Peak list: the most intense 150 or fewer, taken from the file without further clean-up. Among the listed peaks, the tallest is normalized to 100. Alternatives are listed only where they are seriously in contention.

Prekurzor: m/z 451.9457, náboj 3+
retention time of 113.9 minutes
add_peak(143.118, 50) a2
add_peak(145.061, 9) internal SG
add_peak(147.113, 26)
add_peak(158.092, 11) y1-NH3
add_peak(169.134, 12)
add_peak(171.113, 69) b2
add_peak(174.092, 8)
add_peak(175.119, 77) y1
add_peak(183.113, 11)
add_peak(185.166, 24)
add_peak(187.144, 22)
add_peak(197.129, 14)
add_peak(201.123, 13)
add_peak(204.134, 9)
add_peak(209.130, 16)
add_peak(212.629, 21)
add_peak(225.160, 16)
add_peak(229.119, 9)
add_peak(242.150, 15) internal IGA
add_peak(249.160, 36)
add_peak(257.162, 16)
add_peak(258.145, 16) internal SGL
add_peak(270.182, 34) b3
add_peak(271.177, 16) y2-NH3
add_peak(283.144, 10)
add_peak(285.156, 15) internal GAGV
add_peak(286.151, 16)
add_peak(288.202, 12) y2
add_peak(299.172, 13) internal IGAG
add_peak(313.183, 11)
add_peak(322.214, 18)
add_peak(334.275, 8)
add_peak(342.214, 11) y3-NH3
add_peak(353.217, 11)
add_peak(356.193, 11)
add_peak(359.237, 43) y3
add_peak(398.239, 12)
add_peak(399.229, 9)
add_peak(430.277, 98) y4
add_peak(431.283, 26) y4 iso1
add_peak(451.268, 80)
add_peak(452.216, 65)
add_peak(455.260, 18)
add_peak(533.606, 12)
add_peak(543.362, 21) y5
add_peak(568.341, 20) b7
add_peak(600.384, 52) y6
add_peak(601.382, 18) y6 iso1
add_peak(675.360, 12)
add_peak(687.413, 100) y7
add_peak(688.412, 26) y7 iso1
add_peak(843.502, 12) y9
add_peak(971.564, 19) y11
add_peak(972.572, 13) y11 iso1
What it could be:
  VAVIGAGVSGLAAIR: likely
  VAIVGAGVSGLAAIR: long shot
More than one sequence is compatible with the scan.
Observed mass: 1352.815 Da

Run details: The sample was taken from Rattus norvegicus. The peptides come from proteins digested with trypsin. Mass spectrometer: Q Exactive. Fragmentation method: HCD.